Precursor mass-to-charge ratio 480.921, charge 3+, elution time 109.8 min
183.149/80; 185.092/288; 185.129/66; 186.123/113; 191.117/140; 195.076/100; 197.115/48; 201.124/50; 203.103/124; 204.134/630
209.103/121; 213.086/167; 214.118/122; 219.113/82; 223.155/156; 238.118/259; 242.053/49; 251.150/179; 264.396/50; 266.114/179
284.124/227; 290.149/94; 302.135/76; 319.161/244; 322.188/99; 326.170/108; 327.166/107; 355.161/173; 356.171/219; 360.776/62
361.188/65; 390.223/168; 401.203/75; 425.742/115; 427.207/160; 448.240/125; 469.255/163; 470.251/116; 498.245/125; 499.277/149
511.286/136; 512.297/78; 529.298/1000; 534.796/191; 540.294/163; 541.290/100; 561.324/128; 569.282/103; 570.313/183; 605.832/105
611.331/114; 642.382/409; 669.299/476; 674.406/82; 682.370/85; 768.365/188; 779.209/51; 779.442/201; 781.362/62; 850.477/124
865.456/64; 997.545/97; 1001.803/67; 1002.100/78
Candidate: ETAAAFAHLPLDGK (99%)
PTMs: none
Molecular formula: C65H101N17O20
Intensity explained: 64%
Cleavages seen: 10 of 13
Protein: Glycerol-3-phosphate dehydrogenase [NAD(P)+] (gpsA, Q8KG76)
Protein positions: 85-98
Order not fixed by the main ion series: E1-T2, P10-L11, G13-K14
Matched peaks:
m/z 186.123: y2-H2O
m/z 191.117: AF-CO internal
m/z 203.103: a2
m/z 204.134: y2
m/z 209.103: AH internal
m/z 213.086: b2-H2O
m/z 214.118: AAA internal
m/z 219.113: AF internal
m/z 223.155: HL-CO internal
m/z 251.150: HL internal
m/z 284.124: b3-H2O
m/z 290.149: AAF internal
m/z 302.135: b3
m/z 319.161: y3
m/z 322.188: AHL internal
m/z 326.170: PLD internal
m/z 355.161: b4-H2O
m/z 356.171: FAH internal
m/z 361.188: AAAF internal
m/z 390.223: y7++
m/z 425.742: y8++
m/z 427.207: AFAH internal
m/z 469.255: FAHL internal
m/z 499.277: y9++
m/z 511.286: y5-H2O
m/z 529.298: y5
m/z 534.796: y10++
m/z 570.313: y11++
m/z 605.832: y12++
m/z 642.382: y6
m/z 779.442: y7
m/z 781.362: b8-H2O
m/z 850.477: y8
m/z 997.545: y9

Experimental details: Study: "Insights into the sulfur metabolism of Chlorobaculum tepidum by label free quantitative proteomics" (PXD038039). Source species: Chlorobaculum tepidum TLS. The digest was prepared with trypsin. Peptides were fragmented with HCD.